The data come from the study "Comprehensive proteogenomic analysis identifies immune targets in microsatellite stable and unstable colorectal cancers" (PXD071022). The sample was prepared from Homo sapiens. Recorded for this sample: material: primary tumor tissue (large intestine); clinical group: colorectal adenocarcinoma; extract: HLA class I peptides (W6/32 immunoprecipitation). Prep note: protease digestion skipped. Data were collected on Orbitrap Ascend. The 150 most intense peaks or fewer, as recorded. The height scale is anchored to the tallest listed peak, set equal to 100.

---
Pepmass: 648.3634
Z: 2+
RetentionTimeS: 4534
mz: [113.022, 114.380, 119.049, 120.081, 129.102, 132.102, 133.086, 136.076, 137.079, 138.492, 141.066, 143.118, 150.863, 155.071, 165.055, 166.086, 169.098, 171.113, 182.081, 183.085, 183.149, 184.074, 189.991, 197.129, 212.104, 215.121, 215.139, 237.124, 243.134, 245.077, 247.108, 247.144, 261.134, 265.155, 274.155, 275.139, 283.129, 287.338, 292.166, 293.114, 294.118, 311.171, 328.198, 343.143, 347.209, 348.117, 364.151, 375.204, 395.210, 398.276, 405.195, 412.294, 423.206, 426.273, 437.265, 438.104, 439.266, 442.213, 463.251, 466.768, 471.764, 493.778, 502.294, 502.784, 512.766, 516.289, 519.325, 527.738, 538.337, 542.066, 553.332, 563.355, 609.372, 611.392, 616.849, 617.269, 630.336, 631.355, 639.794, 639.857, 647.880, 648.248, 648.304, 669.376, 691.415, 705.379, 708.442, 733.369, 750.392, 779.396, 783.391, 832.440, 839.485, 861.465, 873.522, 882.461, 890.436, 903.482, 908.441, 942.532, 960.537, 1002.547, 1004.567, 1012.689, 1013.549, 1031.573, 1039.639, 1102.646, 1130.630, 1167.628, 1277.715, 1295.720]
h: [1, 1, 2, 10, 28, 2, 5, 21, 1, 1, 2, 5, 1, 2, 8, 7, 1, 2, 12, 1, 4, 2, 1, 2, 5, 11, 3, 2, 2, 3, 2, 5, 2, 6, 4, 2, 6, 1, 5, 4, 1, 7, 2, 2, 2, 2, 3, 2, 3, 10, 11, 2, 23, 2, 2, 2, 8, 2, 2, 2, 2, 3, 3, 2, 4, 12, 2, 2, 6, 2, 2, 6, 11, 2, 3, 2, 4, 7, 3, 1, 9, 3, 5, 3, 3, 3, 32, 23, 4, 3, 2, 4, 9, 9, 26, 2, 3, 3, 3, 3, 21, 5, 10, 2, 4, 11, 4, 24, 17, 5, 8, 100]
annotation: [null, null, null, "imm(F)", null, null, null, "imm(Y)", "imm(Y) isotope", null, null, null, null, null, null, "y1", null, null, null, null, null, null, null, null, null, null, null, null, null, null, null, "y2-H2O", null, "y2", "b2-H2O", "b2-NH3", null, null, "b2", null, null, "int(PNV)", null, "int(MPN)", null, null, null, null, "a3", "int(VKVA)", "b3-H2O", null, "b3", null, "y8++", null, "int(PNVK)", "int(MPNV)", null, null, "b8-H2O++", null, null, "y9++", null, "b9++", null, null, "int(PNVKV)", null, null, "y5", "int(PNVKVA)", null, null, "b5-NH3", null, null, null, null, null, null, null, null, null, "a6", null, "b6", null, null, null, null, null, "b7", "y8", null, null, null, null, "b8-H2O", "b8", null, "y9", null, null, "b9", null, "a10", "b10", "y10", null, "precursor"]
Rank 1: KYMPNVKVAVF (near certain)
Modified residues: none; Elemental formula: C62H98N14O14S; Calculated mass: 1294.7108 Da; Error: +1.1 ppm; Share of listed intensity explained: 59%; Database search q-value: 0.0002; Protein match: Spliceosome RNA helicase DDX39B (DDX39B, Q13838); Precursor neutral mass: 1294.712 Da; Stretches of unproven order: P4-V6